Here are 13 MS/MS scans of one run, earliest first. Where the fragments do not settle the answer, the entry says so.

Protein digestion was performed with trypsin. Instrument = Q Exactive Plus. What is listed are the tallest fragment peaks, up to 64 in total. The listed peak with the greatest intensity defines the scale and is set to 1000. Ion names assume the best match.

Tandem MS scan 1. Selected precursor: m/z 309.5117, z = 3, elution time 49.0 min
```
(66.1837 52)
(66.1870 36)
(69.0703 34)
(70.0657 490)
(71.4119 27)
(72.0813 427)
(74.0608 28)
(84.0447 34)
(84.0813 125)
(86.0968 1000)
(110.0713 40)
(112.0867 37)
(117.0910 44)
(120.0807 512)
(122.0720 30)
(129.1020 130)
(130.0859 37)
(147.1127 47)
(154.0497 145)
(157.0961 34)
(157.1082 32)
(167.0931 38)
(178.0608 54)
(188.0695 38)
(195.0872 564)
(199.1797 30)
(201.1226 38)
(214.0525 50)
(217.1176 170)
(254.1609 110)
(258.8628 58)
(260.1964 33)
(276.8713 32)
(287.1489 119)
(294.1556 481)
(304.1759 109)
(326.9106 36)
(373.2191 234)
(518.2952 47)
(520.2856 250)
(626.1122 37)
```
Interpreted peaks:
217.1176 → y2 +PT
373.2191 → y3 +R
520.2856 → y4 +F
195.0872 → b2 +GH
294.1556 → b3 +V
167.0931 → a2
254.1609 → int(RP)
304.1759 → int(FR)
70.0657 → Imm-P
72.0813 → Imm-V
74.0608 → Imm-T
86.0968 → Imm-L/I
110.0713 → Imm-H
112.0867 → Imm-R-NH3
120.0807 → Imm-F
Candidate: GHVLFRPT
Assignment confidence: 0.98
Chemical formula: C43H67N13O10
Error: -0.1 ppm
Matched intensity: 77%
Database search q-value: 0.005
Precursor neutral mass: 925.513 Da

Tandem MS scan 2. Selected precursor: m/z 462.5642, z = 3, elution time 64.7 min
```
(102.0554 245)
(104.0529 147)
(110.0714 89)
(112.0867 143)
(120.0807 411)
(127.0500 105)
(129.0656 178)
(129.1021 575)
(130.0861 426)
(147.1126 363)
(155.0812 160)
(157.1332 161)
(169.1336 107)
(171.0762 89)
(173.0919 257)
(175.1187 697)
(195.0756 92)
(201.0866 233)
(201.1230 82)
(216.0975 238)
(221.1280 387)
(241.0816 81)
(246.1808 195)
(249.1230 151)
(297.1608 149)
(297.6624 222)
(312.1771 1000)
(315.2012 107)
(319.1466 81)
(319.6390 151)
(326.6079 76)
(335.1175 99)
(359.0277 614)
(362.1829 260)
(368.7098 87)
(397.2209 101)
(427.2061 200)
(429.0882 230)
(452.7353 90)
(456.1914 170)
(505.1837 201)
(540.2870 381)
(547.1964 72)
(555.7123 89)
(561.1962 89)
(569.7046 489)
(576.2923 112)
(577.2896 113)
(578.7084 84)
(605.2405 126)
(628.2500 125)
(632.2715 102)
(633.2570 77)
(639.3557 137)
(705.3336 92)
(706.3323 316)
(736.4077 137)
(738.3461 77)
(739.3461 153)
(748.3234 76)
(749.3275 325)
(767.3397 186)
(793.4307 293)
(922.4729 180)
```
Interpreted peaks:
175.1187 → y1 +R
312.1771 → y2 +H
427.2061 → y3 +D
540.2870 → y4 +L
639.3557 → y5 +V
736.4077 → y6 +P
368.7098 → y6 2+
793.4307 → y7 +G
397.2209 → y7 2+
922.4729 → y8 +E
216.0975 → b2 +TN
452.7353 → y8-H2O 2+
577.2896 → y10-NH3 2+
632.2715 → b6-H2O
633.2570 → b6-NH3
102.0554 → Imm-E
110.0714 → Imm-H
112.0867 → Imm-R-NH3
120.0807 → Imm-F
Candidate: TNTFEGPVLDHR
Assignment confidence: 0.99
Chemical formula: C60H92N18O20
Error: -2.0 ppm
Matched intensity: 36%
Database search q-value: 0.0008
Precursor neutral mass: 1384.671 Da

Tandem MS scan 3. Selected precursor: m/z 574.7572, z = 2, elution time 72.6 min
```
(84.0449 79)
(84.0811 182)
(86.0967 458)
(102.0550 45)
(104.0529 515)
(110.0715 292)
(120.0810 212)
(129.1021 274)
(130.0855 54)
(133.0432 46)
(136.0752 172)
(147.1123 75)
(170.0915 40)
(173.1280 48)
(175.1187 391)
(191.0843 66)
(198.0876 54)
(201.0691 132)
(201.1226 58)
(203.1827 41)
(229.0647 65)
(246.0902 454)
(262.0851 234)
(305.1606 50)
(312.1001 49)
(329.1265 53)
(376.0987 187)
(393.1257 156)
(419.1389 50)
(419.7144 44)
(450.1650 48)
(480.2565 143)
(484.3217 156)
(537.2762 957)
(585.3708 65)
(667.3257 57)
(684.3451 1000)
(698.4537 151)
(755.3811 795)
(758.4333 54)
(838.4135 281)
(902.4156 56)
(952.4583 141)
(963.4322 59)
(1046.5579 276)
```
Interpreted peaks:
175.1187 → y1 +R
480.2565 → y4 +GTF
537.2762 → y5 +G
684.3451 → y6 +F
755.3811 → y7 +A
902.4156 → y8 +M[+15.9949]
246.0902 → b2 +MN
393.1257 → b3 +M[+15.9949]
305.1606 → y2-NH3
838.4135 → y8-CH4SO
952.4583 → y9-CH4SO
229.0647 → b2-NH3
329.1265 → b3-CH4SO
376.0987 → b3-NH3
262.0851 → int(NM[+15.9949])
104.0529 → Imm-M
120.0810 → Imm-F
Candidate: MNM[+15.9949]AFGGTFR selected as M+1
Assignment confidence: 0.99
Chemical formula: C49H74N14O14S2
Matched intensity: 65%
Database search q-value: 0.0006
Precursor neutral mass: 1147.500 Da (M+1 peak)

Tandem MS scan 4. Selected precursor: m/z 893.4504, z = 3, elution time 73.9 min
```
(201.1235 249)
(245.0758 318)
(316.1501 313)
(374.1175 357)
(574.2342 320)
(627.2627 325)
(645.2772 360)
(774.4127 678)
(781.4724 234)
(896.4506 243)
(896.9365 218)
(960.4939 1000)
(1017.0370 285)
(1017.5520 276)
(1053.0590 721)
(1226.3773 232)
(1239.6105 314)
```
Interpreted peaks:
781.4724 → y6
774.4127 → y12 2+
896.4506 → y14 2+ +ED
960.4939 → y15 2+ +K
1017.0370 → y16 2+ +I
201.1235 → b2 +SL
316.1501 → b3 +D
574.2342 → b5 +EE
645.2772 → b6 +A
627.2627 → b6-H2O
245.0758 → int(DE)
374.1175 → int(DEE)
Candidate: SLDEEAIKEDNSIHWERPQKPR selected as M+1
Assignment confidence: 0.90
Chemical formula: C115H181N35O39
Matched intensity: 73%
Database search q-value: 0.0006
Precursor neutral mass: 2677.329 Da (M+1 peak)

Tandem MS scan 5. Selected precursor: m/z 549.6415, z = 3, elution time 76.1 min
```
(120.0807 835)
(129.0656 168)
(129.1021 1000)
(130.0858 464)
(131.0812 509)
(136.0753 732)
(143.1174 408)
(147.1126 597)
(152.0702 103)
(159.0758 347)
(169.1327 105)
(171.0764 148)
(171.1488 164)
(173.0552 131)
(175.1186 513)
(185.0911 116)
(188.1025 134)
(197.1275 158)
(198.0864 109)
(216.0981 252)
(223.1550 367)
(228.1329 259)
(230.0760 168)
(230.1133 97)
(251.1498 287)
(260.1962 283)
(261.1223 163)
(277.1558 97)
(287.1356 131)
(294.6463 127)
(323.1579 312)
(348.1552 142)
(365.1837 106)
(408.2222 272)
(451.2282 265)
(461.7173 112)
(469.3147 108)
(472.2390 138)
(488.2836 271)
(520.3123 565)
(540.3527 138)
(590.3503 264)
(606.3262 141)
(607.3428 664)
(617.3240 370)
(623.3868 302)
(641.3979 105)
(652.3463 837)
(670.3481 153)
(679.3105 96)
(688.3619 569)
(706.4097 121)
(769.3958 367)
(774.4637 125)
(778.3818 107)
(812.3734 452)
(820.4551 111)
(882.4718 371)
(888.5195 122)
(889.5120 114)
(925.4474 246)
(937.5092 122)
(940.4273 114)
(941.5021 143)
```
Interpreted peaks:
147.1126 → y1 +K
260.1962 → y2 +I
590.3503 → y5 +TQT
774.4637 → y7 +AI
888.5195 → y8 +N
251.1498 → b2 +HI
451.2282 → b4 +AE
294.6463 → b5 2+ +H
323.1579 → b6 2+ +G
472.2390 → b9 2+ +LNA
129.1021 → y1-H2O
130.0858 → y1-NH3
223.1550 → a2
Candidate: HIAEHGLNAITQTIK selected as M+1
Assignment confidence: 0.99
Chemical formula: C72H120N22O22
Matched intensity: 25%
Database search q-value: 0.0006
Precursor neutral mass: 1645.903 Da (M+1 peak)

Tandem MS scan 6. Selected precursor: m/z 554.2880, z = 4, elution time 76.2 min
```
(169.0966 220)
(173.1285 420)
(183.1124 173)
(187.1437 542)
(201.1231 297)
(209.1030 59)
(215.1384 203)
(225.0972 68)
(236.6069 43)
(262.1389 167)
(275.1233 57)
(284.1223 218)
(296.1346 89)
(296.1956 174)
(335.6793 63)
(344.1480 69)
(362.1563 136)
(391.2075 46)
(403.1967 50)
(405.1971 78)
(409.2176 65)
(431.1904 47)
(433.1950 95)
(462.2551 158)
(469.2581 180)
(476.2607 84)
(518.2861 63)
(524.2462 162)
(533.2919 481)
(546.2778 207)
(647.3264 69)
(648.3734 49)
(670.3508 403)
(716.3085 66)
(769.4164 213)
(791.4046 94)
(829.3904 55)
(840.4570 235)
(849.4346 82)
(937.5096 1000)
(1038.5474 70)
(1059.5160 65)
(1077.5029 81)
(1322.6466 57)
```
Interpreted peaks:
262.1389 → y2 +DK
462.2551 → y4 +SL
533.2919 → y5 +A
670.3508 → y6 +H
335.6793 → y6 2+
769.4164 → y7 +V
840.4570 → y8 +A
937.5096 → y9 +P
469.2581 → y9 2+
1038.5474 → y10 +T
201.1231 → b2 +VT
183.1124 → b2-H2O
296.1956 → b3-H2O
173.1285 → a2
169.0966 → int(PA)
187.1437 → int(TL-CO)
209.1030 → int(HA)
215.1384 → int(TL)
225.0972 → int(SH)
275.1233 → int(HH)
284.1223 → int(PAD)
296.1346 → int(ASH)
344.1480 → int(SHH-H2O)
362.1563 → int(SHH)
409.2176 → int(LASH)
431.1904 → int(PADF)
433.1950 → int(ASHH)
476.2607 → int(PAVHA)
Candidate: VTLASHHPADFTPAVHASLDK
Assignment confidence: 0.90
Chemical formula: C99H152N28O30
Error: -0.0 ppm
Matched intensity: 83%
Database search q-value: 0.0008
Precursor neutral mass: 2213.123 Da

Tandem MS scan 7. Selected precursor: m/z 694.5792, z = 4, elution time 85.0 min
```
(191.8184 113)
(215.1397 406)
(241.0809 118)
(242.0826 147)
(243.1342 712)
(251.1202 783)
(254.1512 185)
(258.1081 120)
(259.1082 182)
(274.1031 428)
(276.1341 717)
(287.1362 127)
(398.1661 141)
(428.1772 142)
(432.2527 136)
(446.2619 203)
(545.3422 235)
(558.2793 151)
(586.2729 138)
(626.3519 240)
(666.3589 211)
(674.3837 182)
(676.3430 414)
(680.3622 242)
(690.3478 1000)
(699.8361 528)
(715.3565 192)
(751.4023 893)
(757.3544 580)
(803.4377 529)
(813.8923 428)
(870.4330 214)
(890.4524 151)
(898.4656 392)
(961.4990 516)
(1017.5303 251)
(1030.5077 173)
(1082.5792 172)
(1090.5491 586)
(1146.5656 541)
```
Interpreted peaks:
432.2527 → y3 +REK
545.3422 → y4 +I
674.3837 → y5 +E
803.4377 → y6 +E
890.4524 → y7 +S
961.4990 → y8 +A
1090.5491 → y9 +E
699.8361 → y12 2+ +GNH
757.3544 → y13 2+ +D
813.8923 → y14 2+ +L
870.4330 → y15 2+ +L
276.1341 → b2 +FQ
259.1082 → b2-NH3
258.1081 → int(ADA)
274.1031 → int(SAD)
287.1362 → int(QSA)
Candidate: FQSADATGQELLDGNHEASEEIREK selected as M+1
Assignment confidence: 0.99
Chemical formula: C115H180N34O46
Matched intensity: 42%
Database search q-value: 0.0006
Precursor neutral mass: 2774.288 Da (M+1 peak)

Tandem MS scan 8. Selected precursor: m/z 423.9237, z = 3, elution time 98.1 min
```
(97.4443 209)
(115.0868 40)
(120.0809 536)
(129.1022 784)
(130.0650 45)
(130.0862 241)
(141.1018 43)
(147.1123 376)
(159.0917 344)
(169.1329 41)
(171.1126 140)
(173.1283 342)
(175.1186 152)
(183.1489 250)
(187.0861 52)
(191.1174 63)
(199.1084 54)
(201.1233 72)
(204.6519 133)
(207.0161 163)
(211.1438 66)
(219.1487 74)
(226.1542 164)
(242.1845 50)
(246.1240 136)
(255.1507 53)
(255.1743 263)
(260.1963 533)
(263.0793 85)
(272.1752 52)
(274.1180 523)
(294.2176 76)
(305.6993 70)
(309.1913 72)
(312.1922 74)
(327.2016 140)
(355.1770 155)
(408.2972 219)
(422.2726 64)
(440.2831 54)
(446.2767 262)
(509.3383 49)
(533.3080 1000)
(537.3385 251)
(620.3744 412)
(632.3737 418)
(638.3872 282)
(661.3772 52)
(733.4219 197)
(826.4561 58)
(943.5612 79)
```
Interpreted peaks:
147.1123 → y1 +K
260.1963 → y2 +L
446.2767 → y3 +W
533.3080 → y4 +S
632.3737 → y5 +V
733.4219 → y6 +T
943.5612 → y8 +PI
199.1084 → b2 +TP
327.2016 → b3 +K
537.3385 → b5 +PI
638.3872 → b6 +T
129.1022 → y1-H2O
130.0862 → y1-NH3
242.1845 → y2-H2O
309.1913 → b3-H2O
620.3744 → b6-H2O
171.1126 → a2
173.1283 → int(TV-CO)
183.1489 → int(PI-CO)
201.1233 → int(TV)
211.1438 → int(PI)
226.1542 → int(PK)
246.1240 → int(SW-CO)
274.1180 → int(SW)
312.1922 → int(PIT)
440.2831 → int(KPIT)
159.0917 → Imm-W
Candidate: TPKPITVSWLK
Assignment confidence: 0.99
Chemical formula: C61H100N14O15
Error: +0.0 ppm
Matched intensity: 73%
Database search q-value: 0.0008
Precursor neutral mass: 1268.749 Da

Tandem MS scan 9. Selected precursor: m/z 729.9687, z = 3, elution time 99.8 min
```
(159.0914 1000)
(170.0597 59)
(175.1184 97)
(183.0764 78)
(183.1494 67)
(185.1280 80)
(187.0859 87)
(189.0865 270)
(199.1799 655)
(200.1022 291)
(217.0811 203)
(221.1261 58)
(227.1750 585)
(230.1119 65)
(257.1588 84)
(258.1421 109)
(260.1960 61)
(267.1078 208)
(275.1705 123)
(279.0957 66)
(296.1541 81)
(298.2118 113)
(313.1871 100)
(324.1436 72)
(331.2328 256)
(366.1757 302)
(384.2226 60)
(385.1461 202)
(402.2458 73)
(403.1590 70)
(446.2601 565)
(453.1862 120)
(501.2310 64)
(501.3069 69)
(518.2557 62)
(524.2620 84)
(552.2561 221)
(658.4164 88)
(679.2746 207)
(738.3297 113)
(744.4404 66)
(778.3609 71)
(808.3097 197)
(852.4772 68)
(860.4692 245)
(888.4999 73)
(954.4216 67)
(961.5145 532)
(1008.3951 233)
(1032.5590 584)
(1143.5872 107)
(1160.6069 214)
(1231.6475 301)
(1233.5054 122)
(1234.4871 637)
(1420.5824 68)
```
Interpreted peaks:
275.1705 → y2 +QK
679.2746 → y5 +C[+57.0215]Q[+0.9840]D
808.3097 → y6 +E
1008.3951 → y8 +AE
1234.4871 → y10 +PE
1420.5824 → y11 +W
217.0811 → b2 +DT
403.1590 → b3 +W
954.4216 → b7
257.1588 → y2-H2O
258.1421 → y2-NH3
187.0859 → y3-NH3 2+
501.2310 → y4-H2O
385.1461 → b3-H2O
189.0865 → a2
366.1757 → int(VEH)
453.1862 → int(EHW)
552.2561 → int(WVEH)
159.0914 → Imm-W
Candidate: DTWVEHWPEAEEC[+57.0215]Q[+0.9840]DQK
Assignment confidence: 0.95
Chemical formula: C94H130N24O35S
Error: -0.4 ppm
Matched intensity: 40%
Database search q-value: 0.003
Precursor neutral mass: 2186.884 Da

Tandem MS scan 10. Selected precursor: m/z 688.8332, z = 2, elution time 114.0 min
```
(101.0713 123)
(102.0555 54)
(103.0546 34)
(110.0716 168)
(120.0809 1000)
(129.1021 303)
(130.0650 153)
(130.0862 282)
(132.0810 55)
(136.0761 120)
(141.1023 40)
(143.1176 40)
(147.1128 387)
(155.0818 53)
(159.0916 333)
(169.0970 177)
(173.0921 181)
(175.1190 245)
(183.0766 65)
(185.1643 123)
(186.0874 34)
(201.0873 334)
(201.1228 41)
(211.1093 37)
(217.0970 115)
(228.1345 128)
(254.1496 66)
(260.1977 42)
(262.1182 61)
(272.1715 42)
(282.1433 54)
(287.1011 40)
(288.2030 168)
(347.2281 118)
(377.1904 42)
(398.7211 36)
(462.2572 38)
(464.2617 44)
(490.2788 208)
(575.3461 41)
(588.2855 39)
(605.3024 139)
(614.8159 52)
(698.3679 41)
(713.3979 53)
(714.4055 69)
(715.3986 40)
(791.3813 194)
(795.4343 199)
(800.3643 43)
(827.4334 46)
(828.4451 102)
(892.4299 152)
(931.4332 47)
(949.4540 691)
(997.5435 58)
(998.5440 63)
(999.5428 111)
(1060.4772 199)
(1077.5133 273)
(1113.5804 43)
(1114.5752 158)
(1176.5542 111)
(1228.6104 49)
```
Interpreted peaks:
175.1190 → y1 +R
377.1904 → y2 +W[+15.9949]
490.2788 → y3 +L
605.3024 → y4 +D
791.3813 → y5 +W
892.4299 → y6 +T
949.4540 → y7 +G
1077.5133 → y8 +Q
201.0873 → b2 +EA
588.2855 → y4-NH3
931.4332 → y7-H2O
1060.4772 → y8-NH3
183.0766 → b2-H2O
282.1433 → b3-H2O
102.0555 → a1
173.0921 → a2
101.0713 → Imm-Q
159.0916 → Imm-W
Candidate: EAVQGTWDLW[+15.9949]R
Assignment confidence: 0.90
Chemical formula: C62H89N17O19
Error: -0.2 ppm
Matched intensity: 39%
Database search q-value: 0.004
Precursor neutral mass: 1375.652 Da

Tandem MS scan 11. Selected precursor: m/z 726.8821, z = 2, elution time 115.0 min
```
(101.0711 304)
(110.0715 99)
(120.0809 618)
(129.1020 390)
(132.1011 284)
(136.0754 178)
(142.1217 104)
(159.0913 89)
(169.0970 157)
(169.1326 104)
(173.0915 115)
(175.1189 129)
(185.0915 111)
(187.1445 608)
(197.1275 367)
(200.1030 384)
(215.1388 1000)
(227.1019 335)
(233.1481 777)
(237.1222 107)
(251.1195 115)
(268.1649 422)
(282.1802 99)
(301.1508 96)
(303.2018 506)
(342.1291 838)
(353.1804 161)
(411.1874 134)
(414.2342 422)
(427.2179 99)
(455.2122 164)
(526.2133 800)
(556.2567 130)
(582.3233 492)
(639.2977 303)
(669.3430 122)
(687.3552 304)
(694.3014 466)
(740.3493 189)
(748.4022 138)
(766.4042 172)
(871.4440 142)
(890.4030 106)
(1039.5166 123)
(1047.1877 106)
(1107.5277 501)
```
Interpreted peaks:
132.1011 → y1 +L
233.1481 → y2 +T
687.3552 → y6
871.4440 → y8 +PS
1039.5166 → y10 +PA
215.1388 → b2 +LT
414.2342 → b4 +AQ
582.3233 → b6 +PA
766.4042 → b8 +PS
1107.5277 → b11 +PED
669.3430 → y6-H2O
197.1275 → b2-H2O
268.1649 → b3-H2O
748.4022 → b8-H2O
187.1445 → a2
169.0970 → int(PA)
173.0915 → int(TA)
185.0915 → int(PS)
200.1030 → int(AQ)
227.1019 → int(PE)
301.1508 → int(TAQ)
342.1291 → int(PED)
353.1804 → int(PAPS)
411.1874 → int(PSPE)
455.2122 → int(PEDL)
526.2133 → int(PSPED)
556.2567 → int(PEDLT)
639.2977 → int(PSPEDL)
101.0711 → Imm-Q
Candidate: LTAQPAPSPEDLTL
Assignment confidence: 0.99
Chemical formula: C64H105N15O23
Error: -0.8 ppm
Matched intensity: 74%
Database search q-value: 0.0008
Precursor neutral mass: 1451.750 Da

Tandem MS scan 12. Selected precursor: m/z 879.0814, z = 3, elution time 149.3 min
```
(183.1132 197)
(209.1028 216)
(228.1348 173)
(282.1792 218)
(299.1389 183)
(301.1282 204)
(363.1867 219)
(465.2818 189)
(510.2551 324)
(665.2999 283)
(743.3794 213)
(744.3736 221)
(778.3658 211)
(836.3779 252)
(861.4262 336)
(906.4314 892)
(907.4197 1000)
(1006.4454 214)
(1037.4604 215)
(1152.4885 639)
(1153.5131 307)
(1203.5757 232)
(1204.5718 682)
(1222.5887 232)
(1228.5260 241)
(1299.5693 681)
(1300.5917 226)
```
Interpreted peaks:
363.1867 → y3 +SEK
510.2551 → y4 +F
836.3779 → y6 +YY
1228.5260 → y9 +N[+0.9840]NY
1299.5693 → y10 +A
465.2818 → b4
743.3794 → b6 +YD
906.4314 → b7 +Y
1203.5757 → b10-H2O
1204.5718 → b10-H2O 13C
Candidate: LIHTYDYIDSIAN[+0.9840]NYYYFSEK selected as M+2
Assignment confidence: 0.45
Lower-ranked matches: LIHTYDYIDSIANN[+0.9840]YYYFSEK selected as M+2 (0.30); LIHTYDYIDSIANNYYYFSEK selected as M+3 (0.10)
From protein: High molecular weight rhoptry protein 2 (RhopH2, A0A509AKZ5)
Taxon: Plasmodium berghei
Precursor neutral mass: 2634.222 Da (M+2 peak)

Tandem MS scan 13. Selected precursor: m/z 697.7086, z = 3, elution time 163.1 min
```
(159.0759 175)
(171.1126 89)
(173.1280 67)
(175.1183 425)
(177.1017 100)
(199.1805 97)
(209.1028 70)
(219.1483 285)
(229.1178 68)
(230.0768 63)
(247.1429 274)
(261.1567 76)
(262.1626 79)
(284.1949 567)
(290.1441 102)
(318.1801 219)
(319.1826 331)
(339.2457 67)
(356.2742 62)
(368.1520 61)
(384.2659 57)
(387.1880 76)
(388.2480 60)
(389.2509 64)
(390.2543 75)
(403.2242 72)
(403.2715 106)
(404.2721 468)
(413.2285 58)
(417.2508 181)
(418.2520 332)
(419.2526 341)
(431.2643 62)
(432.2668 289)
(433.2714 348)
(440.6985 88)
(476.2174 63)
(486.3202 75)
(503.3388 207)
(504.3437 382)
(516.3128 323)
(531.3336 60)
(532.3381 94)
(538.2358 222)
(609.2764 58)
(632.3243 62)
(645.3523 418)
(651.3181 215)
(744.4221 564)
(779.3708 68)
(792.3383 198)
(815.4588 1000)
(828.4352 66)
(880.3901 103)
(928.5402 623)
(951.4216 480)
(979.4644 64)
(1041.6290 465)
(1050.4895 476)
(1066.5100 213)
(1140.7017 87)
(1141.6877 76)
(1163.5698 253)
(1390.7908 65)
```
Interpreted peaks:
175.1183 → y1 +R
290.1441 → y2 +D
403.2242 → y3 +L
516.3128 → y4 +L
645.3523 → y5 +E
744.4221 → y6 +V
815.4588 → y7 +A
928.5402 → y8 +L
1041.6290 → y9 +L
1140.7017 → y10 +V
209.1028 → b2 +AH
538.2358 → b6
651.3181 → b7 +I
880.3901 → b9 +NN[+0.9840]
440.6985 → b9 2+
951.4216 → b10 +A
476.2174 → b10 2+
1050.4895 → b11 +V
1163.5698 → b12 +L
159.0759 → int(GT)
171.1126 → int(AV)
229.1178 → int(VE)
230.0768 → int(NN[+0.9840])
284.1949 → int(AVL)
Candidate: AHGGTNINN[+0.9840]AVLLAVELLDR
Assignment confidence: 0.55
Lower-ranked matches: AHGGTNIN[+0.9840]NAVLLAVELLDR (0.40)
Precursor neutral mass: 2090.104 Da